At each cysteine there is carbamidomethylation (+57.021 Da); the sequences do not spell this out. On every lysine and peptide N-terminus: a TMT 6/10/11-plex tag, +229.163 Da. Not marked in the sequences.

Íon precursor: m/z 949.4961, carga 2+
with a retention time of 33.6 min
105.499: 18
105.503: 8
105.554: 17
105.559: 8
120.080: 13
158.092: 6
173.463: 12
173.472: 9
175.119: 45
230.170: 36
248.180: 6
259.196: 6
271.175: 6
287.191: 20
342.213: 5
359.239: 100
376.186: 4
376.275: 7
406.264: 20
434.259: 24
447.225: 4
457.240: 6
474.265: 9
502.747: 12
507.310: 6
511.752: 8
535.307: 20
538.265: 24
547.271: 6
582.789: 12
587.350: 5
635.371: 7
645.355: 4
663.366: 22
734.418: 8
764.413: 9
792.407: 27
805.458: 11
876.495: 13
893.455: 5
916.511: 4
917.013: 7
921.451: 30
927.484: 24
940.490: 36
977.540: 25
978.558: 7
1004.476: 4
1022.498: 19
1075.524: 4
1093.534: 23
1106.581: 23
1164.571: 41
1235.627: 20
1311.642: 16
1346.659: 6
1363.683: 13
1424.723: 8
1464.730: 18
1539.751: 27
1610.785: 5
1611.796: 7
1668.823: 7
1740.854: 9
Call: GFTQEETAAFLDALR (confident, 99%)
Modifications: only the fixed ones
Molecular formula: C82[13C]4H133N20[15N]O27
Matched intensity: 79%
Cleavages seen: 14 of 14
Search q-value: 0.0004
Species: Chaetomium thermophilum
Observed mass: 1896.978 Da
Peaks accounted for: y1 175.119, y3 359.239, y4 474.265, y5 587.350, y6 734.418, y7 805.458, y8 876.495, y9 977.540, y10 1106.581, y11 1235.627, y12 1363.683, y13 1464.730, y14 1611.796, b1 287.191, b2 434.259, b3 535.307, b4 663.366, b5 792.407, b6 921.451, b7 1022.498, b8 1093.534, b9 1164.571, b10 1311.642, b11 1424.723, b12 1539.751, b13 1610.785, y1-NH3 158.092, y2-NH3 271.175, y3-NH3 342.213, y4-NH3 457.240, y12-NH3 1346.659, b4-H2O 645.355, b8-H2O 1075.524, a1 259.196, a2 406.264, a3 507.310, a4 635.371, a5 764.413, a6 893.455, prec-H2O++ 940.490, FLD internal 376.186, AFLD internal 447.225, immonium F 120.080, intact tag 230.170

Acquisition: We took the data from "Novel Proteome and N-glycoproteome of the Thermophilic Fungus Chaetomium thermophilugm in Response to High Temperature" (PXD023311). organism=Thermochaetoides thermophila. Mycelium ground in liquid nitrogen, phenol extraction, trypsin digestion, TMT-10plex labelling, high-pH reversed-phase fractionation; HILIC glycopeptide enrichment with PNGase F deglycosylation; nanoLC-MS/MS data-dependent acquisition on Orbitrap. Sample details: strain: CGMCC 3.17990; material: mycelium; medium: CCM medium; time: 3 days growth; temperature: 30, 50 and 55 °C mixed in one TMT set; fraction: 2. Enzymatic digestion was performed using trypsin. These are HCD spectra acquired on Q Exactive Plus.